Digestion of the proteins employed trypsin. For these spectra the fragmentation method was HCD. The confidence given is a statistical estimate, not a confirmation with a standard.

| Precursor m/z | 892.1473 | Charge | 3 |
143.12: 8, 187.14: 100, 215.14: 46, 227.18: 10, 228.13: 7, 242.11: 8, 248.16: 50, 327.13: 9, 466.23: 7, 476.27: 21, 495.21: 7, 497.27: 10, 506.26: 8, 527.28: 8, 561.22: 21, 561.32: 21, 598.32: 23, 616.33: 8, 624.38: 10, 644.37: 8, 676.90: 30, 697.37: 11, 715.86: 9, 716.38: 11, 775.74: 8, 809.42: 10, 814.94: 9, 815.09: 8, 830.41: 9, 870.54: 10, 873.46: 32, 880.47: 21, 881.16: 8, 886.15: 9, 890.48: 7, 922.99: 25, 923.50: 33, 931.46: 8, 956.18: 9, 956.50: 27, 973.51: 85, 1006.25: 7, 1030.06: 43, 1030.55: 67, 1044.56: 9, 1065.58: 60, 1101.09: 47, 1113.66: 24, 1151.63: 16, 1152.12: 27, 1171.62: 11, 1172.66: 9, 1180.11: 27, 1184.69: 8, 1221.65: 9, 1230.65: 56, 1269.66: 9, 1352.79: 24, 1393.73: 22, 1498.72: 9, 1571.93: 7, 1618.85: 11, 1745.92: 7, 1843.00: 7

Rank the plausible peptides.
TLTGTAALTVQSQEDNLRSLVLDTK
Conf.: firm, 99%

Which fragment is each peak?
248.16 y2, 476.27 y4, 809.42 y14++, 1745.92 y15, 873.46 y15++, 922.99 y16++, 973.51 y17++, 1030.06 y18++, 1065.58 y19++, 1101.09 y20++, 1151.63 y21++, 1180.11 y22++, 1230.65 y23++, 215.14 b2, 616.33 b7, 1171.62 y22-NH3++, 1221.65 y23-H2O++, 527.28 b6-H2O, 598.32 b7-H2O, 1498.72 b15-H2O, 187.14 a2, 886.15 parent-H2O+++, 228.13 int. VQ, 923.50 y16++ 13C, 1030.55 y18++ 13C